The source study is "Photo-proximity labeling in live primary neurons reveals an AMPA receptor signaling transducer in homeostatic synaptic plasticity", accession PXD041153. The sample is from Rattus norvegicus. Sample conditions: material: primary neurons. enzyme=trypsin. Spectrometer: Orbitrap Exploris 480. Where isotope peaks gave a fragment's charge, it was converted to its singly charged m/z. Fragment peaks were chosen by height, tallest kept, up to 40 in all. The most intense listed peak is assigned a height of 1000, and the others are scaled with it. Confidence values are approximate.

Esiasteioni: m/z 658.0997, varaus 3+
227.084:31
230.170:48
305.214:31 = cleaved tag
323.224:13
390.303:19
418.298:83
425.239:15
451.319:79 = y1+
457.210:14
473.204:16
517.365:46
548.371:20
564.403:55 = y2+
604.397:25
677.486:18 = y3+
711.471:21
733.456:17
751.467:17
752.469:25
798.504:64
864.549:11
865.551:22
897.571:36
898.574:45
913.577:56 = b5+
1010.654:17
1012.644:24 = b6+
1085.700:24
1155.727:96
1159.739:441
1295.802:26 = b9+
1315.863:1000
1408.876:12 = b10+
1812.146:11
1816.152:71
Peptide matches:
1. [TMTpro]-RLPIEVPSVILK[TMTpro] [good, 90%]
Modified residues: a TMTpro tag on the N-terminus and a TMTpro tag on K12 | Calculated mass: 1971.2742 Da | Share of listed intensity explained: 12% | Bonds covered: 5 of 11 | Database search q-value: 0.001 | Observed mass: 1971.277 Da